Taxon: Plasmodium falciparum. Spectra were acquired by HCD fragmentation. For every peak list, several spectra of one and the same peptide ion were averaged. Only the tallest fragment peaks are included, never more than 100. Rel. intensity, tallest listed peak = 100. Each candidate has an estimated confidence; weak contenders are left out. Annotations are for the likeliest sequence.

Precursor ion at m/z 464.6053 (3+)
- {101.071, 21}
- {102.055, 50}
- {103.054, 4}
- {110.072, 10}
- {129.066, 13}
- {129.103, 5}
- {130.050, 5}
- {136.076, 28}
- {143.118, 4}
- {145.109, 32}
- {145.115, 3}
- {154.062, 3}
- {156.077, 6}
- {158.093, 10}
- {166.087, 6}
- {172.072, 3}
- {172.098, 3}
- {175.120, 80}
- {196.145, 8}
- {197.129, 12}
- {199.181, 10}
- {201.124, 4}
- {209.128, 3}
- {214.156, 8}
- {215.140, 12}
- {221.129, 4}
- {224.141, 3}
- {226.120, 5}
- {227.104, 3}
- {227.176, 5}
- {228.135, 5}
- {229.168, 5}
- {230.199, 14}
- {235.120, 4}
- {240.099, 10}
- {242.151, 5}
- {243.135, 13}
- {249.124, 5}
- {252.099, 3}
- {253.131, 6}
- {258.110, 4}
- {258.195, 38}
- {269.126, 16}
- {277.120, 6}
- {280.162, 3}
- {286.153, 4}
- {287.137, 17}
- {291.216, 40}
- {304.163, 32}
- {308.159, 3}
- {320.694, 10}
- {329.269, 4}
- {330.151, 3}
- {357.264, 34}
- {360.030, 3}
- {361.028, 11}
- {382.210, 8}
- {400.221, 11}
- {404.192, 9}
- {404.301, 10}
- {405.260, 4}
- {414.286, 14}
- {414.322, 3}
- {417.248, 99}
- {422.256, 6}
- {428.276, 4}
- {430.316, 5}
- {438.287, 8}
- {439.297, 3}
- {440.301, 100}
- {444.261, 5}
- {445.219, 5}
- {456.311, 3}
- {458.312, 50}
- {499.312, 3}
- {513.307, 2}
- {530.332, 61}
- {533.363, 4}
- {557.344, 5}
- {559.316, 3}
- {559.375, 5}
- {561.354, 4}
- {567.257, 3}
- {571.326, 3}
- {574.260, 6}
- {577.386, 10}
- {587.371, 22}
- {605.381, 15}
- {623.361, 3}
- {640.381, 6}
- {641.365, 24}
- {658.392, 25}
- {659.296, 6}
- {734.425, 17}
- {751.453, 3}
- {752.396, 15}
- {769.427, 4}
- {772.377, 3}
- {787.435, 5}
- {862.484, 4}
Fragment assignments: 440.301 = b3-H2O | 417.248 = y3 | 175.120 = y1 | 530.332 = y4 | 458.312 = b3 | 102.055 = immonium E | 258.195 = b1 | 357.264 = b2 | 304.163 = y2 | 145.109 = tag ion | 658.392 = y5 | 641.365 = y5-NH3 | 587.371 = b4-H2O | 101.071 = immonium Q | 287.137 = y2-NH3 | 734.425 = b5 | 605.381 = b4 | 230.199 = a1 | 243.135 = internal LE | 215.140 = internal LE-CO | 400.221 = y3-NH3 | 158.093 = y1-NH3 | 577.386 = a4 | 240.099 = internal EQ-H2O | 320.694 = y5-H2O(2+) | 199.181 = internal IL-CO | 214.156 = internal QI-CO | 277.120 = internal FE | 640.381 = y5-H2O | 227.176 = internal IL | 787.435 = y6 | 430.316 = a3 | 242.151 = internal QI | 249.124 = internal TF | 221.129 = internal TF-CO | 862.484 = b6 | 329.269 = a2 | 258.110 = internal EQ | 769.427 = y6-H2O | 286.153 = y2-H2O | 201.124 = internal VT | 209.128 = y3(2+) | 513.307 = y4-NH3
Proposed peptide: [iTRAQ4plex]-IVTFEQILER (confident, 99%)
Share of listed intensity explained: 71%
Bonds covered: 9 of 9